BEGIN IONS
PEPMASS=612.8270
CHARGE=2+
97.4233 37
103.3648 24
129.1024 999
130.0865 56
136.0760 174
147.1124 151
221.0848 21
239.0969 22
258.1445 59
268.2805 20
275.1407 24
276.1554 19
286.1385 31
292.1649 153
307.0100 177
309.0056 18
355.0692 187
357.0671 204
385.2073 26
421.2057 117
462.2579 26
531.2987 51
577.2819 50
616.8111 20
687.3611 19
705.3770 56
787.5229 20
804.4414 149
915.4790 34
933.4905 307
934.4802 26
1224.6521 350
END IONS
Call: YKEVKDSVEK 0.99
Modified residues: none
Precursor error: -0.3 ppm
Matched intensity: 77%
Protein match: Elongation factor 1-alpha (ef1a, A0A060HQ54)
Position in protein: 167-176
Measured neutral mass: 1223.639 Da
Order not shown by the fragments: S7-V8
Fragment ions: 129.1024 (y1-H2O); 130.0865 (y1-NH3); 136.0760 (Y immonium); 147.1124 (y1); 258.1445 (y2-H2O); 275.1407 (b2-NH3); 276.1554 (y2); 292.1649 (b2); 421.2057 (b3); 462.2579 (y4); 531.2987 (y9++); 577.2819 (y5); 687.3611 (y6-H2O); 705.3770 (y6); 804.4414 (y7); 915.4790 (y8-H2O); 933.4905 (y8); 1224.6521 (parent)

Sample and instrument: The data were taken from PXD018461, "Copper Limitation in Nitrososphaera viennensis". Organism: Nitrososphaera viennensis EN76. The protease here was trypsin. Acquisition was done on Q Exactive Plus. Fragments with a clear isotope pattern were recalculated as singly charged ions.